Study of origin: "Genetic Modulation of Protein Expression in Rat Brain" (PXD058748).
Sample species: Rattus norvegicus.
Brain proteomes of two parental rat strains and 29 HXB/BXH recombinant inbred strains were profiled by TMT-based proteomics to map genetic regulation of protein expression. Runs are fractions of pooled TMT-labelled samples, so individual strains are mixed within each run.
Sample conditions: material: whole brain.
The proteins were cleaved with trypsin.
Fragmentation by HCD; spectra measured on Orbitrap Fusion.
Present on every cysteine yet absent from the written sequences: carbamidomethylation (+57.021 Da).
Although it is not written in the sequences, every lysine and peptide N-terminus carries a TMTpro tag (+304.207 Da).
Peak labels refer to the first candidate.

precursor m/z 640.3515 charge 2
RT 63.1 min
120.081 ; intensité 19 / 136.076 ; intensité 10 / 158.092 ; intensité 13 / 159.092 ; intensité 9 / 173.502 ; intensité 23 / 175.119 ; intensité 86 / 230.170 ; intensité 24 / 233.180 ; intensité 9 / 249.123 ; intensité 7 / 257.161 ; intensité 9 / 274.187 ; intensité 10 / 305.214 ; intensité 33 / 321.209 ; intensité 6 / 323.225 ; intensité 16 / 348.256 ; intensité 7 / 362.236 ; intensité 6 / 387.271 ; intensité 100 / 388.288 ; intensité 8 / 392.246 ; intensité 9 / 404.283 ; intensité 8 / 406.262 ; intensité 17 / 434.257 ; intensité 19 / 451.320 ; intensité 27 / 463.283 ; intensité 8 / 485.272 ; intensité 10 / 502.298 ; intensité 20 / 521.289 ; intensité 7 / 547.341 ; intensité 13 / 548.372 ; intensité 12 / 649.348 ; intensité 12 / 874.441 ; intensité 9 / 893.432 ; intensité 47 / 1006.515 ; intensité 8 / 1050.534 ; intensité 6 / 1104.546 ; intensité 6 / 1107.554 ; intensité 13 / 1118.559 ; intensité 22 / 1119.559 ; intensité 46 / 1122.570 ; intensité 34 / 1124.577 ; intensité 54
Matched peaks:
175.119: y1 +R
274.187: y2 +V
387.271: y3 +L
502.298: y4 +D
874.441: y7 +GWE
406.262: b1 +T
463.283: b2 +G
893.432: b5 +WED
1006.515: b6 +L
158.092: y1-NH3
257.161: y2-NH3
485.272: y4-NH3
159.092: imm W
305.214: tag ion
Sequences that fit:
1) TGWEDLVR (high, 99%)
Molecular formula: C51[13C]7H91N13[15N]2O17 | Monoisotopic mass: 1278.6893 Da | Precursor mass error: -0.7 ppm | Share of listed intensity explained: 47% | Backbone bonds with an ion: 6 of 7 | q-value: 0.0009 | Observed mass: 1278.688 Da | Order taken from the database: W3-E4